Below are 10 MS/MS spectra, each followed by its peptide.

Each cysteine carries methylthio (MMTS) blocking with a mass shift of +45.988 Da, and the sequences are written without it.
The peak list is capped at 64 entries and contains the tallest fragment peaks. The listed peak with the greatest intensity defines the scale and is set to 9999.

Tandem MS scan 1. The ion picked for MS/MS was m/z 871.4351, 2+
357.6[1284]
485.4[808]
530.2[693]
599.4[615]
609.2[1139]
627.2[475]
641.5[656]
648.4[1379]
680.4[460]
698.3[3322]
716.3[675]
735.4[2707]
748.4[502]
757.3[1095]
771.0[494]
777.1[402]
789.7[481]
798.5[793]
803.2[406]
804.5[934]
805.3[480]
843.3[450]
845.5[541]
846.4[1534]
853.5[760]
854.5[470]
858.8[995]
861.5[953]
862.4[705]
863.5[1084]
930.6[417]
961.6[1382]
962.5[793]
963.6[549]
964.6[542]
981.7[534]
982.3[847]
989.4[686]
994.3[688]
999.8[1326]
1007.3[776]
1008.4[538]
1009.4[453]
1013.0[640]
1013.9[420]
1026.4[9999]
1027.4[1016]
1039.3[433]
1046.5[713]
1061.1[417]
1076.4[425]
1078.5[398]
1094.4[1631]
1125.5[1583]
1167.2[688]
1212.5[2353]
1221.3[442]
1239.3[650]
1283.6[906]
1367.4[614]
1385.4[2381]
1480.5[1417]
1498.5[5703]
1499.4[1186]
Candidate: DITEASVYQSYQLPK, confident, 99%
Bond coverage: 11 of 14
Order taken from the database: D1-I2, T3-E4, P14-K15
Peak labels: {"485.4": "y_4", "648.4": "y_5", "735.4": "y_6", "863.5": "y_7", "1026.4": "y_8", "1125.5": "y_9", "1212.5": "y_10", "1283.6": "y_11", "757.3": "y_13(2+)", "530.2": "b_5", "716.3": "b_7", "1007.3": "b_9", "1094.4": "b_10", "1385.4": "b_12", "1498.5": "b_13", "845.5": "y_7-18", "846.4": "y_7-17", "599.4": "b_6-18", "698.3": "b_7-18", "861.5": "b_8-18", "989.4": "b_9-18", "1076.4": "b_10-18", "1367.4": "b_12-18", "1480.5": "b_13-18", "1027.4": "y_8 iso1", "1499.4": "b_13 iso1"}

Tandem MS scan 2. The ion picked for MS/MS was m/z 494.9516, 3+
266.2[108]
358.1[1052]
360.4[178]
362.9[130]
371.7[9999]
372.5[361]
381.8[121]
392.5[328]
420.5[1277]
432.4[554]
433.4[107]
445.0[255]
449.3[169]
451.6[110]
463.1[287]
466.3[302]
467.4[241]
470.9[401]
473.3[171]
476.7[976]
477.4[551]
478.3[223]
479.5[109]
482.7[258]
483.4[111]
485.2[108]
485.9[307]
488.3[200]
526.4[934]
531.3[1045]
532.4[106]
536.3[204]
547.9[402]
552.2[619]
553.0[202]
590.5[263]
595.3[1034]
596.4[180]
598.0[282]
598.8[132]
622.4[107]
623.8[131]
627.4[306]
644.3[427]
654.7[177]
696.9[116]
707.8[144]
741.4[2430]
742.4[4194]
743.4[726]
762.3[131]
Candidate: LRPDLFPLVQER, confident, 99%
Bond coverage: 6 of 11
Order taken from the database: L1-L5, E11-R12
Peak labels: {"531.3": "y_4", "644.3": "y_5", "741.4": "y_6", "445.0": "y_7(2+)", "595.3": "b_5", "742.4": "b_6", "420.5": "b_7(2+)", "476.7": "b_8(2+)", "526.4": "b_9(2+)", "590.5": "b_10(2+)", "627.4": "y_5-17", "371.7": "b_6(2+) or y_6(2+)", "532.4": "y_4 iso1", "596.4": "b_5 iso1", "743.4": "b_6 iso1"}

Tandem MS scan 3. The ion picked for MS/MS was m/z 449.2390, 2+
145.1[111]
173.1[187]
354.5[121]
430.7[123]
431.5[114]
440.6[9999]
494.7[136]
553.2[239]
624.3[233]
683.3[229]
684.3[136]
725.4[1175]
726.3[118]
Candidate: TATAFSTAK, probable, 90%
Bond coverage: 3 of 8
Order taken from the database: T1-A2, F5-K9
Peak labels: {"553.2": "y_5", "624.3": "y_6", "725.4": "y_7", "145.1": "a_2", "440.6": "parent-18(2+)", "726.3": "y_7 iso1"}

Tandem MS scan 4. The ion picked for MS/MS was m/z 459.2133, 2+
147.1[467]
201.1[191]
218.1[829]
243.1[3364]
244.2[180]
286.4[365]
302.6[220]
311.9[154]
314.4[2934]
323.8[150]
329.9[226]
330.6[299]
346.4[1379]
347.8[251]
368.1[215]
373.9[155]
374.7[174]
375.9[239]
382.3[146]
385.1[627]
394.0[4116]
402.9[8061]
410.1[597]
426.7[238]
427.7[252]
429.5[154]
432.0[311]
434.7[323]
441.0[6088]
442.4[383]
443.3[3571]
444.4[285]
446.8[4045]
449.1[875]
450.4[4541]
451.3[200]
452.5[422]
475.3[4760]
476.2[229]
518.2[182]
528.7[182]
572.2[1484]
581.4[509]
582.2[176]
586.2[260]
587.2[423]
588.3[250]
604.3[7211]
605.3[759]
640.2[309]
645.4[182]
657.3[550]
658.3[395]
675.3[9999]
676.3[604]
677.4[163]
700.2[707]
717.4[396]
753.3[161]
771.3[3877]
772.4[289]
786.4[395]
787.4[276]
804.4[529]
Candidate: [+42.0106]-AEAEEQAK, confident, 99%
Bond coverage: 7 of 7
Order taken from the database: none
Peak labels: {"147.1": "y_1", "218.1": "y_2", "475.3": "y_4", "604.3": "y_5", "302.6": "y_5(2+)", "675.3": "y_6", "804.4": "y_7", "402.9": "y_7(2+)", "243.1": "b_2", "572.2": "b_5", "700.2": "b_6", "771.3": "b_7", "586.2": "y_5-18", "587.2": "y_5-17", "657.3": "y_6-18", "786.4": "y_7-18", "450.4": "parent-18(2+)", "476.2": "y_4 iso1", "605.3": "y_5 iso1", "676.3": "y_6 iso1", "772.4": "b_7 iso1"}

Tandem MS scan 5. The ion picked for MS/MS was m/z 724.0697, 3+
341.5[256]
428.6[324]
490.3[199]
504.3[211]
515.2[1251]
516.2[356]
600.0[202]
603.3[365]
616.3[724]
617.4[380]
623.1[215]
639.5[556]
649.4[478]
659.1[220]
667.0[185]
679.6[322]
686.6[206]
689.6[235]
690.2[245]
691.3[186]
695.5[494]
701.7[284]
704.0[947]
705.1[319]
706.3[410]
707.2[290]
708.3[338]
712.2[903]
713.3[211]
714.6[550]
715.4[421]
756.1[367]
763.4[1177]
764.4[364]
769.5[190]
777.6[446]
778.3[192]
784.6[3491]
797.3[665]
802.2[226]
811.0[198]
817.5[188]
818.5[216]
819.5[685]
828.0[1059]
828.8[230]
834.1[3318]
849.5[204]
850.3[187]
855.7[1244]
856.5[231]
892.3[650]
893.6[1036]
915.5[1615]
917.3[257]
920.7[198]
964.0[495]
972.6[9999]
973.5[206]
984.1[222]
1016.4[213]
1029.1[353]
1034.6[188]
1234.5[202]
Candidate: LINYVGNVVNNDPVVGDKLK, probable, 90%
Bond coverage: 7 of 19
Order taken from the database: I2-N3, N7-V9, N10-D12, P13-K20
Peak labels: {"855.7": "y_8", "600.0": "y_11(2+)", "756.1": "y_14(2+)", "784.6": "y_15(2+)", "834.1": "y_16(2+)", "915.5": "y_17(2+)", "1029.1": "y_19(2+)", "504.3": "b_4", "603.3": "b_5", "972.6": "b_9 or y_18(2+)"}

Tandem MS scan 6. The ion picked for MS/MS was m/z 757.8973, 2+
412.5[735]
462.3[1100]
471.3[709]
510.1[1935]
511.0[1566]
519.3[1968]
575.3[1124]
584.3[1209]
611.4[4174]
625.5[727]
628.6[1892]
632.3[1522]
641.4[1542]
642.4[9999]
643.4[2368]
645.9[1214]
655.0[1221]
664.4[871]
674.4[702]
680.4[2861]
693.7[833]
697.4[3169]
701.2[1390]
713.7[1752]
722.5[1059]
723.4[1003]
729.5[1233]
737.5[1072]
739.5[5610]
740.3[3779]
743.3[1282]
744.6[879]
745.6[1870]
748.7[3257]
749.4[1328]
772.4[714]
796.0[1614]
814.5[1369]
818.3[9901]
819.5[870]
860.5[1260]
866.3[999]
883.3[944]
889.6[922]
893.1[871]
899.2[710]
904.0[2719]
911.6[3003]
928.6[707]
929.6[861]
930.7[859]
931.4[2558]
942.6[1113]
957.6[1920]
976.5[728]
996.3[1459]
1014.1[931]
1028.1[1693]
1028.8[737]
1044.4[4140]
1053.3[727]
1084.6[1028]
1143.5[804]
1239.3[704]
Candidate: GENAVLLGELDQTR, confident, 99%
Bond coverage: 8 of 13
Order taken from the database: E2-A4, G8-E9, D11-Q12, T13-R14
Peak labels: {"519.3": "y_4", "632.3": "y_5", "818.3": "y_7", "931.4": "y_8", "1044.4": "y_9", "1143.5": "y_10", "729.5": "y_13(2+)", "471.3": "b_5", "584.3": "b_6", "697.4": "b_7", "883.3": "b_9", "996.3": "b_10", "1239.3": "b_12", "743.3": "y_6-18", "680.4": "b_7-17", "866.3": "b_9-17", "748.7": "parent-18(2+)", "819.5": "y_7 iso1"}

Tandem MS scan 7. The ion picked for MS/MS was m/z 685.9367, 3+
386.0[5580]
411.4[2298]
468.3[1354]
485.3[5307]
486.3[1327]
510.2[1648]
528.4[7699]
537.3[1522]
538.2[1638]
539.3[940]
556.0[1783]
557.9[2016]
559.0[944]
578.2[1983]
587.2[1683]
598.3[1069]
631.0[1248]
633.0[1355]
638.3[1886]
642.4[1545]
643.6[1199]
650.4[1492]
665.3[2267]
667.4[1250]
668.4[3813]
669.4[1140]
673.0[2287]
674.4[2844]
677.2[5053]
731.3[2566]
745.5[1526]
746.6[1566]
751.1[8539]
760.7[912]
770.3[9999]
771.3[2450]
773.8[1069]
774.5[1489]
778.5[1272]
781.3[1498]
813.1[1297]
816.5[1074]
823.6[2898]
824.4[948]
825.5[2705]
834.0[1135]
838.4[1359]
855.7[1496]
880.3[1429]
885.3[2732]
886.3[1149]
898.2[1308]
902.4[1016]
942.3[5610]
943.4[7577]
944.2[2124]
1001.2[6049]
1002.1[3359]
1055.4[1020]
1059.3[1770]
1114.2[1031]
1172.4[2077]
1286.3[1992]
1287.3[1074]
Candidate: AVCSCPQGYLGDPYVSCR, confident, 99%
Bond coverage: 9 of 17
Order taken from the database: A1-V2, C3-S4, P6-Q7, G8-Y9, P13-Y14, V15-R18
Peak labels: {"510.2": "y_4", "770.3": "y_6", "386.0": "y_6(2+)", "885.3": "y_7", "942.3": "y_8", "1055.4": "y_9", "528.4": "y_9(2+)", "638.3": "y_11(2+)", "751.1": "y_13(2+)", "825.5": "y_14(2+)", "943.4": "y_16(2+)", "556.0": "b_5", "1001.2": "b_9", "557.9": "b_10(2+)", "773.8": "b_14(2+)", "771.3": "y_6 iso1", "886.3": "y_7 iso1", "1002.1": "b_9 iso1"}

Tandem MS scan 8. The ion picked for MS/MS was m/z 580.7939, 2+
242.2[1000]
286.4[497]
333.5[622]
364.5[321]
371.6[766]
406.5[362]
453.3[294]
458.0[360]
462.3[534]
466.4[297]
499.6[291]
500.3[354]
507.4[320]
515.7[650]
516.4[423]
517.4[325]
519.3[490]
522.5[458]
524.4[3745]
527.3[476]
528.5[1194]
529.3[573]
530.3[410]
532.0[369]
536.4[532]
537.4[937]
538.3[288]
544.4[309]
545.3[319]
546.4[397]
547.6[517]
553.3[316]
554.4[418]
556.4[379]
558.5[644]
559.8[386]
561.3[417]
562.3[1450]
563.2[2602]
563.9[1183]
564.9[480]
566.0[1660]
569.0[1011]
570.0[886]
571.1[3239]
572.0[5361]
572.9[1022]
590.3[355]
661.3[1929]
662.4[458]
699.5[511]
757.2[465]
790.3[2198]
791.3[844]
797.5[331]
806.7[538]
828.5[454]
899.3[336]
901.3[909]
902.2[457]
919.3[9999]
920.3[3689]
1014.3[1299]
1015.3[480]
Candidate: LKEEAQEADK, confident, 99%
Bond coverage: 9 of 9
Order taken from the database: none
Peak labels: {"462.3": "y_4", "590.3": "y_5", "661.3": "y_6", "790.3": "y_7", "919.3": "y_8", "524.4": "y_9(2+)", "242.2": "b_2", "500.3": "b_4", "699.5": "b_6", "828.5": "b_7", "899.3": "b_8", "1014.3": "b_9", "901.3": "y_8-18", "553.3": "b_5-18", "554.4": "b_5-17", "572.0": "parent-18(2+)", "662.4": "y_6 iso1", "791.3": "y_7 iso1", "902.2": "y_8-18 iso1", "920.3": "y_8 iso1", "1015.3": "b_9 iso1"}

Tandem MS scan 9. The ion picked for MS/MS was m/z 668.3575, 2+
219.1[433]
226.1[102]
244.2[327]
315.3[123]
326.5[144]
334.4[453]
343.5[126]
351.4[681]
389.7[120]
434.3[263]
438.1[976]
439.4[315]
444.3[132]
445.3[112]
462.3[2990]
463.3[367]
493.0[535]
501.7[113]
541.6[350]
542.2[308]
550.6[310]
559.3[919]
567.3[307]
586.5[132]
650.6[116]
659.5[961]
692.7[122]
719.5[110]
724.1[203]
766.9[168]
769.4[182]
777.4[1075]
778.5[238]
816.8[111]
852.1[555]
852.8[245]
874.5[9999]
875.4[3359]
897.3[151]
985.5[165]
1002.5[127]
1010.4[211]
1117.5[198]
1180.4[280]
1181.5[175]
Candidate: FADQPPIQLAVH, confident, 99%
Bond coverage: 7 of 11
Order taken from the database: F1-A2, D3-Q4, P6-I7, A10-V11
Peak labels: {"439.4": "y_4", "567.3": "y_5", "777.4": "y_7", "874.5": "y_8", "438.1": "y_8(2+)", "219.1": "b_2", "462.3": "b_4", "559.3": "b_5", "1010.4": "b_9", "1180.4": "b_11", "542.2": "b_5-17", "434.3": "a_4", "659.5": "parent-18(2+)", "463.3": "b_4 iso1", "778.5": "y_7 iso1", "875.4": "y_8 iso1", "1181.5": "b_11 iso1"}

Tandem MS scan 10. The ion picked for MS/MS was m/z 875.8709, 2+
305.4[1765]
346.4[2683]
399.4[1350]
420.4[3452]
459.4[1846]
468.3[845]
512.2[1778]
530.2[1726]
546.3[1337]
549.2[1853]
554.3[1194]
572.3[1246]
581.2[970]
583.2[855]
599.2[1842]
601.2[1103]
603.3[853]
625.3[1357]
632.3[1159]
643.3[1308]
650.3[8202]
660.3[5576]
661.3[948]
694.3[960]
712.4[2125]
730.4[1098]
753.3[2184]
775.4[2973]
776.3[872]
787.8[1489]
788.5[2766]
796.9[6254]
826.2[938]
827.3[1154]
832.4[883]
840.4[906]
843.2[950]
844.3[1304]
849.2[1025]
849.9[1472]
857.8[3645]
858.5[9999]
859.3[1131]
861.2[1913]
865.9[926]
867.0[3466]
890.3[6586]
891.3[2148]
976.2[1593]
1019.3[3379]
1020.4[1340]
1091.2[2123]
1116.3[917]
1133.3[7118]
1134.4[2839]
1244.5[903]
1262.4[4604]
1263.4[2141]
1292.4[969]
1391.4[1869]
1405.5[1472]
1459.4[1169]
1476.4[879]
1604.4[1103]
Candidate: SASNEENEDDGGSLAQK, confident, 99%
Bond coverage: 16 of 16
Order taken from the database: none
Peak labels: {"459.4": "y_4", "546.3": "y_5", "603.3": "y_6", "660.3": "y_7", "775.4": "y_8", "890.3": "y_9", "1019.3": "y_10", "1133.3": "y_11", "1262.4": "y_12", "1391.4": "y_13", "753.3": "y_14(2+)", "796.9": "y_15(2+)", "832.4": "y_16(2+)", "861.2": "b_8", "976.2": "b_9", "1091.2": "b_10", "1292.4": "b_13", "1405.5": "b_14", "1476.4": "b_15", "1604.4": "b_16", "643.3": "y_7-17", "1116.3": "y_11-17", "1244.5": "y_12-18", "601.2": "b_6-17", "843.2": "b_8-18", "844.3": "b_8-17", "1459.4": "b_15-17", "867.0": "parent-18(2+)", "661.3": "y_7 iso1", "776.3": "y_8 iso1", "891.3": "y_9 iso1", "1020.4": "y_10 iso1", "1134.4": "y_11 iso1", "1263.4": "y_12 iso1"}

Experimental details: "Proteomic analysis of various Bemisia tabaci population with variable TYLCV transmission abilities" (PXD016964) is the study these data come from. Sampled organism(s): Bemisia tabaci. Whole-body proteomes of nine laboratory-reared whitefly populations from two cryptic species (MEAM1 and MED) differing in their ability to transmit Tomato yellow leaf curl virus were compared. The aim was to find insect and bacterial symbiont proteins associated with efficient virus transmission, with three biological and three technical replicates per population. The sample: material: whole adult insects; medium: cotton seedlings. The sample was digested using trypsin. The mass spectrometer used for acquisition was LTQ Orbitrap Velos. Fragment masses are of low resolution, good to about 0.5 m/z.